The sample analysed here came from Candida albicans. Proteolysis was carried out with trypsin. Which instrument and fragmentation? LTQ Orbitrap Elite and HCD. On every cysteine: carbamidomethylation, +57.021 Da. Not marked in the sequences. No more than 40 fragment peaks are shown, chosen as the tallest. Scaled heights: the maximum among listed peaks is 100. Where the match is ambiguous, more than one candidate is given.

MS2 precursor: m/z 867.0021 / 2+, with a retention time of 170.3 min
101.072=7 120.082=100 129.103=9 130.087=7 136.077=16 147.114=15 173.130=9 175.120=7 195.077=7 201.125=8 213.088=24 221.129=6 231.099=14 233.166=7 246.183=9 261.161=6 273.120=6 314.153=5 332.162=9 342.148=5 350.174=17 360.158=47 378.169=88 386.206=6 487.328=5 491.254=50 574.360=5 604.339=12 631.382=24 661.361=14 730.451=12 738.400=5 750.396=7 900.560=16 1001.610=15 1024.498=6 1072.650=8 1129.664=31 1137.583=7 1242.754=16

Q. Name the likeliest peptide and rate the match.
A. [+42.0106]-STFILGATGLVGSQIVK (99%)

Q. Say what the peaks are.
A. immonium Q = 101.072; immonium F = 120.082; y1-H2O = 129.103; y1-NH3 = 130.087; y1 = 147.114; b2-H2O = 213.088; b2 = 231.099; internal FI-CO = 233.166; y2 = 246.183; internal FI = 261.161; internal GSQ = 273.120; a3 = 350.174; b3-H2O = 360.158; b3 = 378.169; internal GSQI = 386.206; y4 = 487.328; b4 = 491.254; y5 = 574.360; b5 = 604.339; y6 = 631.382; b6 = 661.361; y7 = 730.451; y9 = 900.560; y10 = 1001.610; y11 = 1072.650; y12 = 1129.664; y13 = 1242.754

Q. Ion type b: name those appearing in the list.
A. b2, b3, b4, b5 and b6.

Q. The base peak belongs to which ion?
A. m/z 120.082 is assigned as immonium F, that is, the immonium ion of phenylalanine.

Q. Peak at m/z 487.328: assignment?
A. Ion: y4. m/z: 487.328. Corresponds to the last 4 residues (QIVK), charge 1+.

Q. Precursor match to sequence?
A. Computed m/z 866.9958, giving +7.2 ppm error.